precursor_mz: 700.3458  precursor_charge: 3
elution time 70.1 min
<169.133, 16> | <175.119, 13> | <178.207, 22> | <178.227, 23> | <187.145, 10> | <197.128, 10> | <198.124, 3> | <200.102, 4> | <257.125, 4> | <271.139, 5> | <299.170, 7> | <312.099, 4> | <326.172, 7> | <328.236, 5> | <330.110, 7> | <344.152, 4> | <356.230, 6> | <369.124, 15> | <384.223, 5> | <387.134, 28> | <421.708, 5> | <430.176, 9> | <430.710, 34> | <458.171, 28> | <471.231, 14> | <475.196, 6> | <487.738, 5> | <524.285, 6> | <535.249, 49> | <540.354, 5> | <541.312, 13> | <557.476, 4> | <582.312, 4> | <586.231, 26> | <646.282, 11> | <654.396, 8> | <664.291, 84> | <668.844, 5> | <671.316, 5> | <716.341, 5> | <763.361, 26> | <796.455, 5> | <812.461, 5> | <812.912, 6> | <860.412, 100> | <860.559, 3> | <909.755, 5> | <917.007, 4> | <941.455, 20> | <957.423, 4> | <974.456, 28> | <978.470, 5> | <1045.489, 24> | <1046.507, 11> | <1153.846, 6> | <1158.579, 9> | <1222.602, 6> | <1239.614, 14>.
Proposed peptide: [-17.0265]-QMSGAQIK[+114.0429]IANPVEGSTDR, confident, 99%
PTMs: cyclisation to pyroglutamate on the N-terminus and a diglycine remnant of ubiquitin on K8
Calculated monoisotopic mass: 2098.0113 Da
Matched intensity: 80%
Bond coverage: 12 of 18
Protein match: Poly(rC)-binding protein 2 (PCBP2, Q15366)
Location: 315-333
Stretches of unproven order: Q1-S3, I7-K8, G15-D18
What each peak is:
- int. PV-CO, 169.133
- y1, 175.119
- int. PV, 197.128
- int. AQ, 200.102
- int. GAQ, 257.125
- int. IAN, 299.170
- b3-H2O, 312.099
- int. PVE, 326.172
- int. IK[+114.0429]-CO, 328.236
- b3, 330.110
- int. IK[+114.0429], 356.230
- b4-H2O, 369.124
- b4, 387.134
- y8-H2O²⁺, 421.708
- a5, 430.176
- y8²⁺, 430.710
- b5, 458.171
- b8²⁺, 471.231
- y5, 535.249
- int. IK[+114.0429]IA, 540.354
- int. K[+114.0429]IAN, 541.312
- b6, 586.231
- y6-H2O, 646.282
- y6, 664.291
- b12²⁺, 668.844
- y7, 763.361
- y14-NH3²⁺, 812.912
- y8, 860.412
- b8, 941.455
- y9-NH3, 957.423
- y9, 974.456
- y10, 1045.489
- y11, 1158.579
- b11-NH3, 1222.602
- b11, 1239.614

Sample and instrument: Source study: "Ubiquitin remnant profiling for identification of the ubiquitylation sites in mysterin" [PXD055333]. Species of origin: Homo sapiens. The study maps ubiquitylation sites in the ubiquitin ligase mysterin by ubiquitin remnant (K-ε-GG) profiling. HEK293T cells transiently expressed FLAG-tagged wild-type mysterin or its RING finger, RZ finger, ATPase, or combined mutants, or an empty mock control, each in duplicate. Experimental condition: strain: HEK293T; material: cells; extract: K-ε-GG ubiquitin remnant peptide enrichment. Peptides were generated by digestion with trypsin. For these measurements the instrument was Orbitrap Fusion Lumos and fragmentation was done by HCD.